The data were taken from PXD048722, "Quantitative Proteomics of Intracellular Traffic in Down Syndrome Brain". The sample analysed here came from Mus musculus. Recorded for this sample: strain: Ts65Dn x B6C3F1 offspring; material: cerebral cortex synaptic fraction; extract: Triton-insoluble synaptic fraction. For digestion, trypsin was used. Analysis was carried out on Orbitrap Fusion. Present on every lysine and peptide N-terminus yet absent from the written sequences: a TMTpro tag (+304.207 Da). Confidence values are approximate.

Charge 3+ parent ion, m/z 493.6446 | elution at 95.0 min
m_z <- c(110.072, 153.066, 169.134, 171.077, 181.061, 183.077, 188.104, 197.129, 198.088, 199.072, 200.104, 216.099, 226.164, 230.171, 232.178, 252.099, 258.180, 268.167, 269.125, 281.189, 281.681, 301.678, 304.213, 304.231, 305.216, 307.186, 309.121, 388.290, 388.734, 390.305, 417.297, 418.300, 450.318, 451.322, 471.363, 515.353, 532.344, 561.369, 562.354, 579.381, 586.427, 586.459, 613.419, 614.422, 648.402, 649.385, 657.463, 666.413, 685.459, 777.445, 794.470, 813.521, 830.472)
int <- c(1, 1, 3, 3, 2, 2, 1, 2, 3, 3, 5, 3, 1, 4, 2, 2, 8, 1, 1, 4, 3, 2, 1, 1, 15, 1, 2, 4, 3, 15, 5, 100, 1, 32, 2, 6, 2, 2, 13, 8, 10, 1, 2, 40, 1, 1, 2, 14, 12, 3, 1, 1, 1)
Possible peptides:
1) LPVAQSQK: confident
Modifications: only the fixed ones; Calculated mass: 1477.9114 Da; Intensity explained: 84%; Cleavages seen: 7 of 7; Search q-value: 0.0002
Fragment annotation:
  451.322 y1 +K
  226.164 y1++
  579.381 y2 +Q
  666.413 y3 +S
  794.470 y4 +Q
  418.300 b1 +L
  515.353 b2 +P
  614.422 b3 +V
  685.459 b4 +A
  813.521 b5 +Q
  561.369 y2-H2O
  562.354 y2-NH3
  281.681 y2-NH3++
  648.402 y3-H2O
  649.385 y3-NH3
  777.445 y4-NH3
  388.734 y4-H2O++
  390.305 a1
  586.427 a3
  657.463 a4
  169.134 PV-CO internal
  188.104 QS-CO internal
  197.129 PV internal
  198.088 QS-H2O internal
  200.104 AQ internal
  216.099 QS internal
  268.167 PVA internal
  305.216 tag ion